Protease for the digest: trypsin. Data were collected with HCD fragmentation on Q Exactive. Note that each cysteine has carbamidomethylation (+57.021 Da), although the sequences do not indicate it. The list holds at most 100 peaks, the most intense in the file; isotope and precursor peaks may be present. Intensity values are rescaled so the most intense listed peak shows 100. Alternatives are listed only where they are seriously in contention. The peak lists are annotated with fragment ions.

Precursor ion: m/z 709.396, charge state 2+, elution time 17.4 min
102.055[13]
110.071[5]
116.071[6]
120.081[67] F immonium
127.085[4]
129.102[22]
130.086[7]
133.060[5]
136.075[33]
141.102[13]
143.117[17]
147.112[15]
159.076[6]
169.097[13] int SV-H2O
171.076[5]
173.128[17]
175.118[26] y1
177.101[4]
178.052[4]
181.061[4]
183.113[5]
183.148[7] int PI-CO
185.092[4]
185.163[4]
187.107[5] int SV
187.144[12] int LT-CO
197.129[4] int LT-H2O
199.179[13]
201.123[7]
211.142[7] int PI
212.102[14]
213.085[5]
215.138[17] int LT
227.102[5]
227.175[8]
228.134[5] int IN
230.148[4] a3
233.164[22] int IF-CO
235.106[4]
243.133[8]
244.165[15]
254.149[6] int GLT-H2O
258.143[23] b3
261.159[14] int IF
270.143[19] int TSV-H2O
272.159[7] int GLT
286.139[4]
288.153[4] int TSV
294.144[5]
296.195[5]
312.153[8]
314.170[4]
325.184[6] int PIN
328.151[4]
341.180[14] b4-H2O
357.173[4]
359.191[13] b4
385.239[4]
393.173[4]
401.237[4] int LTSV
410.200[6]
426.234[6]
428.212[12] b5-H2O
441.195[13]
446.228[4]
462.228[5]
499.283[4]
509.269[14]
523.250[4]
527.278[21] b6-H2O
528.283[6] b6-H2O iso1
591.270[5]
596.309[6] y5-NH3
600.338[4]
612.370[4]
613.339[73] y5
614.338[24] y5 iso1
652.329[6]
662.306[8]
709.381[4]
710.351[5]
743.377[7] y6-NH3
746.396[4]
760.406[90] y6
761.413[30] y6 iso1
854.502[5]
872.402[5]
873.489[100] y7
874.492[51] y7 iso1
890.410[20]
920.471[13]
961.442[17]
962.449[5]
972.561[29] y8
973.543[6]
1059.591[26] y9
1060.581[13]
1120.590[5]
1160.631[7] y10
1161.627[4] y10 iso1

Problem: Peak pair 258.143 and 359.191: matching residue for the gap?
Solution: Delta = 101.048; match: threonine (T) (residue mass 101.048).

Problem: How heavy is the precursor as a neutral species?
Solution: 1416.777 Da [(m/z − 1.00728) × 2].

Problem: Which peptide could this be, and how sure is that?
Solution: SGLTSVIFPINNR (confidence 99%)

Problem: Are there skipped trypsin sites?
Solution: No, none.